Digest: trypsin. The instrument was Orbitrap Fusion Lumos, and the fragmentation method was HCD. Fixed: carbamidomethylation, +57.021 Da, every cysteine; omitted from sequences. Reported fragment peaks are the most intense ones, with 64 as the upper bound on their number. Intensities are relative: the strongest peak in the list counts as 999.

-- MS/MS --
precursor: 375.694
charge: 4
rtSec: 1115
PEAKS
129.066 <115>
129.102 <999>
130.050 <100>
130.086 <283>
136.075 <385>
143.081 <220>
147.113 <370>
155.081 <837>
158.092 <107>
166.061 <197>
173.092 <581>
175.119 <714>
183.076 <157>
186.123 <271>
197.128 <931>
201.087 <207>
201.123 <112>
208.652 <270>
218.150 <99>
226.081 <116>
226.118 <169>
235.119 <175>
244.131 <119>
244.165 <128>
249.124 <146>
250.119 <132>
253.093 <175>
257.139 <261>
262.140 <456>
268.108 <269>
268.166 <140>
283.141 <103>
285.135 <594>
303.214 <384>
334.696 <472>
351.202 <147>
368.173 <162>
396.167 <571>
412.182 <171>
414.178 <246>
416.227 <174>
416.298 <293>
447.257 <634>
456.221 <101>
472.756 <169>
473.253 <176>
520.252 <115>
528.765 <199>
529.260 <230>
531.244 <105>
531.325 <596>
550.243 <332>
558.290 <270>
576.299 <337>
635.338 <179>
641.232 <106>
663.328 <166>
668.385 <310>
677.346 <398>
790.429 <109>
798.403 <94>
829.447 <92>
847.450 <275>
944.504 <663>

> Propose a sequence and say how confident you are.
AAEFHPGLTEGKDK (0.99)

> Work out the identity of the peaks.
- y1-H2O, 129.102
- y1-NH3, 130.086
- b2, 143.081
- y1, 147.113
- a3, 244.131
- y2, 262.140
- internal-PGL, 268.166
- internal-EFH-H2O, 396.167
- internal-EFH, 414.178
- y4, 447.257
- y9²⁺, 472.756
- y5-H2O, 558.290
- y5, 576.299
- y6, 677.346
- y7, 790.429
- y8-H2O, 829.447
- y8, 847.450
- y9, 944.504

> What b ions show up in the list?
b2.